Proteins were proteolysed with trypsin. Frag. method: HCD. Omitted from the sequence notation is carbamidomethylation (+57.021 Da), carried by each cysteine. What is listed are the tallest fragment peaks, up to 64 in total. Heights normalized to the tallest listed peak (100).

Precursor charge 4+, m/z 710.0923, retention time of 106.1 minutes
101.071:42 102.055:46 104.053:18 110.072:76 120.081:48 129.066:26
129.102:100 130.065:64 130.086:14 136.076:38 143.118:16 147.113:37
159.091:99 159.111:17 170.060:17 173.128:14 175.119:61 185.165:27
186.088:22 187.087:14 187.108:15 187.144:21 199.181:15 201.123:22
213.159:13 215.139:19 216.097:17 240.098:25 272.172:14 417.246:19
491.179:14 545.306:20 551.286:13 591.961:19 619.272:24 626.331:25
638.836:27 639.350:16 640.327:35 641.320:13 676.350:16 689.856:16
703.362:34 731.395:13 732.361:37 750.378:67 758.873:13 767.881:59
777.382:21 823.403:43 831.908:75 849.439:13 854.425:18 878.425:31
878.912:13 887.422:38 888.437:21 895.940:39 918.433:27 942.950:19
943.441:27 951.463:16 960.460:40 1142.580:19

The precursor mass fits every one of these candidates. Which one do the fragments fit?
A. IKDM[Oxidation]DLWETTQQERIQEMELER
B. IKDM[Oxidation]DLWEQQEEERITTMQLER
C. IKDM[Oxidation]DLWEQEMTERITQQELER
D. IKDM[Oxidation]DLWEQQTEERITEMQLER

Candidate B: IKDM[Oxidation]DLWEQQEEERITTMQLER. Matching the b and y ions to the spectrum gives 7 for A, 14 for B, 8 for C and 11 for D.

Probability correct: 0.99
Assigned peaks: 175.119 y1 | 417.246 y3 | 545.306 y4 | 676.350 y5 | 777.382 y6 | 638.836 y10++ | 703.362 y11++ | 767.881 y12++ | 831.908 y13++ | 895.940 y14++ | 960.460 y15++ | 619.272 b5 | 732.361 b6 | 918.433 b7 | 758.873 y12-H2O++ | 823.403 y13-NH3++ | 887.422 y14-NH3++ | 951.463 y15-H2O++ | 491.179 internal DM[Oxidation]DL | 101.071 imm Q | 102.055 imm E | 104.053 imm M | 159.091 imm W